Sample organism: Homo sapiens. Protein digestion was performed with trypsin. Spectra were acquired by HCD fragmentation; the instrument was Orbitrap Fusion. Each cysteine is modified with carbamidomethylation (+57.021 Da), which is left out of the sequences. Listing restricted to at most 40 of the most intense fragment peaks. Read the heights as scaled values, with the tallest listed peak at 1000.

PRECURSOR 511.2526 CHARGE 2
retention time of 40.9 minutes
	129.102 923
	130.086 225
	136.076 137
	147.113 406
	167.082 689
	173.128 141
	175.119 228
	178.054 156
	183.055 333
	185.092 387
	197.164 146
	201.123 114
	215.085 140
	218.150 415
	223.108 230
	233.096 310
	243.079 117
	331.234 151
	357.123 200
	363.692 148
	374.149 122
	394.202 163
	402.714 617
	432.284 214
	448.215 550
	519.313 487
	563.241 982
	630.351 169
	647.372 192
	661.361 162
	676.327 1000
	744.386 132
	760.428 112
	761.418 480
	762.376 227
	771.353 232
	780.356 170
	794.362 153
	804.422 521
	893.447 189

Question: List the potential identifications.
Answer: EMNQSTLAK
Confidence: very high, 99%

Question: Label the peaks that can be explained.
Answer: 147.113 is y1 | 218.150 is y2 | 331.234 is y3 | 432.284 is y4 | 519.313 is y5 | 647.372 is y6 | 761.418 is y7 | 129.102 is y1-H2O | 130.086 is y1-NH3 | 201.123 is y2-NH3 | 630.351 is y6-NH3 | 744.386 is y7-NH3 | 243.079 is b2-H2O | 357.123 is b3-H2O | 233.096 is a2 | 374.149 is internal MNQ

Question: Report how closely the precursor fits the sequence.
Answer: Calc. m/z 511.2528, error -0.3 ppm.

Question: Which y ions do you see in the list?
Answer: y1, y2, y3, y4, y5, y6 and y7.

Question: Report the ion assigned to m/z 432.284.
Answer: m/z: 432.284 | Ion: y4 | Description: the last 4 residues (TLAK), charge 1+

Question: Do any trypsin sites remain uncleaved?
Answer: None were missed.